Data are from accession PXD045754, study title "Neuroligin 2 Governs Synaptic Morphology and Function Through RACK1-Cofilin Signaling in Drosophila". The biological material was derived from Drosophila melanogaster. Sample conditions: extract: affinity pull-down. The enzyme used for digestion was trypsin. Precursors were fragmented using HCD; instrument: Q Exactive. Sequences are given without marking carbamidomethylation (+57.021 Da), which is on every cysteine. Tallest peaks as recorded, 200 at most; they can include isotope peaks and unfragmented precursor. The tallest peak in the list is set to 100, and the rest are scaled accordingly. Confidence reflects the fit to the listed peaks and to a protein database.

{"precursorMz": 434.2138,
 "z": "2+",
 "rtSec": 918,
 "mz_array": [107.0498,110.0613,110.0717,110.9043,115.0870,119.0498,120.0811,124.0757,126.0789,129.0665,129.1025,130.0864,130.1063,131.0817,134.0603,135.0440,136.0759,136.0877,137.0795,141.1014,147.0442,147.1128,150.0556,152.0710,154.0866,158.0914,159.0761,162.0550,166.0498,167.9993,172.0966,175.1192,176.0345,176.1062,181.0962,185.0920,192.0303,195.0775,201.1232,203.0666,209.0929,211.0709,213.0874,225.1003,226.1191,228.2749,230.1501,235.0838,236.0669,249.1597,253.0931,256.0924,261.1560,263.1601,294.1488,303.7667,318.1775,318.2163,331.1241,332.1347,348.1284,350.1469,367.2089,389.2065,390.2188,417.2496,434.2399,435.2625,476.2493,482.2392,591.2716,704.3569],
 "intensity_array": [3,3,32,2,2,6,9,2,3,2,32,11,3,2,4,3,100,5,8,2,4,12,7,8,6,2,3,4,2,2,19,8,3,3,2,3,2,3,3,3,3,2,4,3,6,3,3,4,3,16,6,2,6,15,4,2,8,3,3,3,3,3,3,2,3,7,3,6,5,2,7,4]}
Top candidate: YLDSAGNK
ID confidence: 99%
Monoisotopic mass: 866.4134 Da | Backbone bonds with an ion: 6 of 7 | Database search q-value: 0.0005 | From protein: Protein krasavietz (kra, Q9VNE2) | Protein positions: 52-59
Peaks accounted for:
y1-H2O 129.1025
y1-NH3 130.0864
y1-H2O M+1 130.1063
imm Y 136.0759
imm Y M+1 137.0795
y1 147.1128
a2 249.1597
y2 261.1560
y3 318.1775
DSAG internal 331.1241
y5 476.2493
y6 591.2716
y7 704.3569